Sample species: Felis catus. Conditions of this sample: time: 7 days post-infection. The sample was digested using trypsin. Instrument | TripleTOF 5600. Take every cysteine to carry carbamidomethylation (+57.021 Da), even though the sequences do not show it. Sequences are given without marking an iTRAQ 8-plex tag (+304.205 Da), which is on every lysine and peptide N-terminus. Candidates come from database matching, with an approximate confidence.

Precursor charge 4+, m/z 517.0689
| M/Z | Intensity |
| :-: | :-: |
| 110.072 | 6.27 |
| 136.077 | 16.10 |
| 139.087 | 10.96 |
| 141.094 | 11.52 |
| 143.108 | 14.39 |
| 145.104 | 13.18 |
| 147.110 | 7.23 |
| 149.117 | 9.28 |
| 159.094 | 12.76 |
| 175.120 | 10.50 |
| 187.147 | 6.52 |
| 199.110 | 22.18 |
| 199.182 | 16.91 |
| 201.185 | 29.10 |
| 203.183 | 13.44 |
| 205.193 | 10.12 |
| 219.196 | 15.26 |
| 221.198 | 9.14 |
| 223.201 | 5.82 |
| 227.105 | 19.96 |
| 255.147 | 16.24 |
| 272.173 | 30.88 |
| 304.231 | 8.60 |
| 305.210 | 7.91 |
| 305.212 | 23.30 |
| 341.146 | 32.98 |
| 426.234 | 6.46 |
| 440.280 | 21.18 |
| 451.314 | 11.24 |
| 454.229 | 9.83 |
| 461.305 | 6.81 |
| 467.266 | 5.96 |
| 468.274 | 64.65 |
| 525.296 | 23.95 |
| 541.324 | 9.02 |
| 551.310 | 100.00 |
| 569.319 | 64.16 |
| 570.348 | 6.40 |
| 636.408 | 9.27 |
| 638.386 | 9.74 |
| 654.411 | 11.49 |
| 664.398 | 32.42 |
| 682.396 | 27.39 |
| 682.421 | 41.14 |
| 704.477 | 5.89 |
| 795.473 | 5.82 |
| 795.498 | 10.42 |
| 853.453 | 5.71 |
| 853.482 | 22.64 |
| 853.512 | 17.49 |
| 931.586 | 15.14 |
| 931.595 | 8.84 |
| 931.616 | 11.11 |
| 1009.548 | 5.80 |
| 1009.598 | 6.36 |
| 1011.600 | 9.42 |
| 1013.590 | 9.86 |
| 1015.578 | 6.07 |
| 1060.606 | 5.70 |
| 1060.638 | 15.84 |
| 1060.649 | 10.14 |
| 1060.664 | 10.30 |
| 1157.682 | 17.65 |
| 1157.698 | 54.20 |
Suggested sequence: YTIIIPENLKPR (very high)
Molecular formula: C82[13C]14H161N23[15N]2O24; Monoisotopic mass: 2064.2557 Da; Matched intensity: 56%; Backbone bonds with an ion: 10 of 11; Protein match: Iron-responsive element-binding protein 1 (ACO1, A0ABI7X6T6); Location: 868-879
Annotated peaks: 175.120: y1 +R; 272.173: y2 +P; 704.477: y3 +K; 931.595: y5 +NL; 1060.638: y6 +E; 1157.698: y7 +P; 468.274: b1 +Y; 569.319: b2 +T; 682.396: b3 +I; 795.498: b4 +I; 255.147: y2-17; 570.348: y7-18^2; 551.310: b2-18; 664.398: b3-18; 440.280: a1; 541.324: a2; 654.411: a3; 199.110: internal PE-28; 227.105: internal PE; 341.146: internal PEN; 454.229: internal IPEN; 136.077: Imm-Y; 305.212: tag ion